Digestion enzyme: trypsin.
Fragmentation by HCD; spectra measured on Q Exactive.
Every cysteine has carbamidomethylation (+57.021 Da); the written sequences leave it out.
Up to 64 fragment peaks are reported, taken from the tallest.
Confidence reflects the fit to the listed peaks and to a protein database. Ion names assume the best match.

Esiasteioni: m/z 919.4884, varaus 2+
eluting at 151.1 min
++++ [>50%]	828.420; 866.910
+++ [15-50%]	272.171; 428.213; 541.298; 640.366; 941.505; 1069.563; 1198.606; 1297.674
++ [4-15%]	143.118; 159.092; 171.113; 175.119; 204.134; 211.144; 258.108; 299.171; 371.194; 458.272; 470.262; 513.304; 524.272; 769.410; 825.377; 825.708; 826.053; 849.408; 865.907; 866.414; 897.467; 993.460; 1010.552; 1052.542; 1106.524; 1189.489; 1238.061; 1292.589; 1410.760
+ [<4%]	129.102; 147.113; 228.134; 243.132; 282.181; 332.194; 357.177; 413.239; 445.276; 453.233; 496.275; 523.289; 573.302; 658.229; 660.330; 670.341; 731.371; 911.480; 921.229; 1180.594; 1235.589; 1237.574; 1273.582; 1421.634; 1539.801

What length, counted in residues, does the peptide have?
The peptide has 17 residues.

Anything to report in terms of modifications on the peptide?
Modifications to report: none.

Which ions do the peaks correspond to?
175.119 y1 +R, 272.171 y2 +P, 458.272 y4 +SV, 573.302 y5 +D, 660.330 y6 +S, 731.371 y7 +A, 828.420 y8 +P, 941.505 y9 +L, 1069.563 y10 +Q, 1198.606 y11 +E, 1297.674 y12 +V, 1410.760 y13 +L, 1539.801 y14 +E, 171.113 b2 +AV, 299.171 b3 +Q, 428.213 b4 +E, 541.298 b5 +L, 640.366 b6 +V, 769.410 b7 +E, 897.467 b8 +Q, 1010.552 b9 +L, 1052.542 y10-NH3, 1180.594 y11-H2O, 523.289 b5-H2O, 524.272 b5-NH3, 143.118 a2, 513.304 a5, 211.144 internal LP, 228.134 internal VQ, 243.132 internal EL, 258.108 internal QE, 282.181 internal LPA, 357.177 internal VQE, 371.194 internal QEL, 470.262 internal VQEL

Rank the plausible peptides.
* AVQELVEQLPASDSVPR: 0.99

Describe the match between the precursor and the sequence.
m/z (calc) = 919.4863; error = +2.2 ppm.

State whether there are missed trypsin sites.
None present.